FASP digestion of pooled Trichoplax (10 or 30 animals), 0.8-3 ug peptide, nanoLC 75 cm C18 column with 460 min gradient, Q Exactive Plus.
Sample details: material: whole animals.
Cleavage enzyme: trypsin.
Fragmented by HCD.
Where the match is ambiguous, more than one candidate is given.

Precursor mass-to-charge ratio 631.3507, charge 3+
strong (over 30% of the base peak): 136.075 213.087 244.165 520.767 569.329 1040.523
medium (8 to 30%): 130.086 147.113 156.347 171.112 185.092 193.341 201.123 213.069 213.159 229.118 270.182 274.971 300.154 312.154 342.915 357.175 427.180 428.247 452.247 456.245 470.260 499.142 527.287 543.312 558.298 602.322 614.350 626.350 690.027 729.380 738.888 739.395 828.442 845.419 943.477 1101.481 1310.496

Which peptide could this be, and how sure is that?
IADVAVIGIPDVDAGELPK
Certainty: firm

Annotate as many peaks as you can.
y(1) +K (147.113), y(2) +P (244.165), y(5) +GEL (543.312), y(6) +A (614.350), y(7) +D (729.380), y(8) +V (828.442), y(9) +D (943.477), y(10) +P (1040.523), y(10) 2+ (520.767), b(3) +IAD (300.154), b(5) +VA (470.260), b(6) +V (569.329), y(1)-NH3 (130.086), b(5)-H2O (452.247), internal-VA (171.112), internal-PD-CO (185.092), internal-PD (213.087), internal-VI (213.159), internal-VAV (270.182), internal-PDV (312.154), internal-ADVA (357.175), internal-PDVD (427.180)

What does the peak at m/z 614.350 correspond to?
Ion: y(6). m/z: 614.350. Corresponds to the last 6 residues (AGELPK), charge 1+.

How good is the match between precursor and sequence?
Theoretical m/z = 631.3507, thus error = 0.0 ppm.

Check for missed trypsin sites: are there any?
No missed sites.

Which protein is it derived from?
Luciferin 4-monooxygenase (TRIADDRAFT_56199, B3RXG4, Trichoplax adhaerens), residues 413 to 431.